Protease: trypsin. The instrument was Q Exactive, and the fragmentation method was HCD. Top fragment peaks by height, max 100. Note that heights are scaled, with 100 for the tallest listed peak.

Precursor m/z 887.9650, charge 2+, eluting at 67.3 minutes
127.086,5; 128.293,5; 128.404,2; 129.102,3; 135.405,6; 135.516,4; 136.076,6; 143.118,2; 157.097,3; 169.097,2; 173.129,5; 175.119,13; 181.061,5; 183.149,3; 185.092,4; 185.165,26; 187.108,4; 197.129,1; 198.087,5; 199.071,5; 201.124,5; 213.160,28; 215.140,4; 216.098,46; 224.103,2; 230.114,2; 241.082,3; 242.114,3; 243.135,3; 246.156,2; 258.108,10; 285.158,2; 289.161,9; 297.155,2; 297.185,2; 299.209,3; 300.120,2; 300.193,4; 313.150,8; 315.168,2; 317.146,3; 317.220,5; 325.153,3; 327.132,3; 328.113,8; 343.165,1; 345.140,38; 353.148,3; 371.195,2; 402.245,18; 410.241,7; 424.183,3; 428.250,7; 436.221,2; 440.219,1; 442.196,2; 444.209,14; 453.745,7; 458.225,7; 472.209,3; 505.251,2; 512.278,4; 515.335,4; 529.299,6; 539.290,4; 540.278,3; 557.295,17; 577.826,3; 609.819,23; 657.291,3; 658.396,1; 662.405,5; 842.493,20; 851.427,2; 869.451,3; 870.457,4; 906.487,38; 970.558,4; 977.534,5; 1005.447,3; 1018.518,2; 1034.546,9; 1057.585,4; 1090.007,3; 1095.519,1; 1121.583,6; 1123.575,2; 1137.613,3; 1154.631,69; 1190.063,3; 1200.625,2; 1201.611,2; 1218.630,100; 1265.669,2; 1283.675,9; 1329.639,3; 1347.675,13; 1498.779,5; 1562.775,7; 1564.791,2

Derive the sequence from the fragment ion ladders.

Precursor m/z 887.9650, charge 2+, neutral mass 1773.915 Da.

The y series goes from the C-terminus, and its starting value is water plus a proton (19.018):
y1 175.119: +156.101 = R
y2 289.161: +114.042 = N
y3 402.245: +113.084 = L/I
y4 515.335: +113.090 = L/I
y5 662.405: +147.070 = F
y7 906.487: +244.082 = a gap that could be D + E, or M(+15.99) + P
y8 977.534: +71.047 = A
y9 1034.546: +57.012 = G
y10 1121.583: +87.037 = S
y11 1218.630: +97.047 = P
y12 1347.675: +129.045 = E
y14 1562.775: +215.100 = a gap that could be N + T, or Q + S
The last y ion falls 212.15 short of MH+, which corresponds to a gap that could be L/I + V

Beginning at a proton (1.007), read the b ions from the N-terminus:
b2 213.160: +212.153 = a gap that could be L/I + V
b3 300.193: +87.033 = S
b4 428.250: +128.057 = Q
b5 557.295: +129.045 = E
b 869.451: +312.156 = a stretch that the mass alone does not identify

From these steps alone: <gap 212.153>SQEPSGA<gap 244.082>FLLNR. L stands for leucine or isoleucine, which have the same mass.

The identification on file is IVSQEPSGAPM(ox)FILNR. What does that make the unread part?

IV weighs 212.152, for the gap of 212.153.
PM(ox) weighs 244.088, for the gap of 244.082.
The whole peptide comes to 1773.908 Da, against 1773.915 measured.

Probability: 98%
Identified fragments:
ion	m/z
internal PS-28	157.097
internal AP	169.097
y1	175.119
internal PS	185.092
a2	185.165
internal VS	187.108
internal SQ-18	198.087
b2	213.160
internal SQ	216.098
internal PSG-18	224.103
internal QE-28	230.114
internal PSG	242.114
internal QE	258.108
y2	289.161
internal VSQ-18	297.155
b3	300.193
internal PSGA	313.150
internal VSQ	315.168
internal SQE-18	327.132
internal SQE	345.140
y3	402.245
b4-18	410.241
b4	428.250
internal SQEP	442.196
internal VSQE	444.209
internal PM(ox)FI	505.251
y4	515.335
a5	529.299
b5-18	539.290
b5	557.295
y11^2	609.819
y5	662.405
y7-64	842.493
b9-18	851.427
b9	869.451
b9 M+1	870.457
y7	906.487
y8	977.534
y9	1034.546
y10-64	1057.585
b11-18	1095.519
y10	1121.583
y11-64	1154.631
y11-18	1200.625
y11-17	1201.611
y11	1218.630
y12-64	1283.675
y12	1347.675
y14	1562.775